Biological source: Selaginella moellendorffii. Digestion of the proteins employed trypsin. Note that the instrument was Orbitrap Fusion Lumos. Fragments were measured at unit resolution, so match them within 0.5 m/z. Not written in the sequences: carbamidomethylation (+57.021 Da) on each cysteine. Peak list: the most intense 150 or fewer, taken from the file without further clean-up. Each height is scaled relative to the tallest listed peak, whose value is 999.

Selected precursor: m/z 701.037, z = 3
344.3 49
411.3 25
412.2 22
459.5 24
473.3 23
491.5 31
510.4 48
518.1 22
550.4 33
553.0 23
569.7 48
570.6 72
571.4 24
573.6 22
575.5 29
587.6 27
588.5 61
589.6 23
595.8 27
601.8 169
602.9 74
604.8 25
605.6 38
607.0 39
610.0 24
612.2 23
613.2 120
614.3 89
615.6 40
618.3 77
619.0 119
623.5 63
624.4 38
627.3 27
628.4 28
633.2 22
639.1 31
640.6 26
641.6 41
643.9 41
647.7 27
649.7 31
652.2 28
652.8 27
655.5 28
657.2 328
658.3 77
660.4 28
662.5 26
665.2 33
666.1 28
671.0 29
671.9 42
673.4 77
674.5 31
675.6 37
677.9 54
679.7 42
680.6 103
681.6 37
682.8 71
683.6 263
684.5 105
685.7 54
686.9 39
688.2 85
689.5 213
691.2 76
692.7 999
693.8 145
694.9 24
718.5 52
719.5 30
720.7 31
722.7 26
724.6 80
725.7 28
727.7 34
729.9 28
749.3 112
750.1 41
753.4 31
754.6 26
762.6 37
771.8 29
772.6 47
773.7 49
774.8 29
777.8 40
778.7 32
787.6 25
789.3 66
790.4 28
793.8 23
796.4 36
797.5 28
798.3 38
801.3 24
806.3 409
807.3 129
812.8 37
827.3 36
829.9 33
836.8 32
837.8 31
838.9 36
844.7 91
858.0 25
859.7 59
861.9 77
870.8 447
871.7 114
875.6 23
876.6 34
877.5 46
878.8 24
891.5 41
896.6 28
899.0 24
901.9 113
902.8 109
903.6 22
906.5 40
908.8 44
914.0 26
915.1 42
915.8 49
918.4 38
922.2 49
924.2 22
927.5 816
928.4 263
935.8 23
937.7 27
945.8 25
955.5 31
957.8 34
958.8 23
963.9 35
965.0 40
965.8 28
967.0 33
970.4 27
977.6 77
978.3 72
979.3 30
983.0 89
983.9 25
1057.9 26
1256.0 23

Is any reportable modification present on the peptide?
Modifications to report: none.

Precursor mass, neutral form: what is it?
2100.089 Da; that is (m/z − 1.00728) times 3.

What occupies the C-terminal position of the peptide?
Arginine, R.

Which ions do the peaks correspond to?
y13²⁺ 692.7, y17²⁺ 927.5, y16²⁺ 870.8, y15²⁺ 806.3, y12²⁺ 657.2, y13-H2O²⁺ 683.6, b13²⁺ 689.5, y11²⁺ 613.2, y14²⁺ 749.3, b13-H2O²⁺ 680.6, y6 724.6, b6 718.5, b6 iso1 719.5, y6 iso1 725.7, y3 411.3

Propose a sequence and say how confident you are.
1) FTLENLASSDDAITLVHVR: 99%

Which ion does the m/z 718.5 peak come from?
At m/z 718.5 the ion is b6, which denotes the first 6 residues (FTLENL), charge 1+.

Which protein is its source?
UspA domain-containing protein (SELMODRAFT_229391, D8SZK2), residues 21 to 39; number of other genes with the same peptide: 2.

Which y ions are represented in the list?
y3, y6, y11, y12, y13, y14, y15, y16 and y17.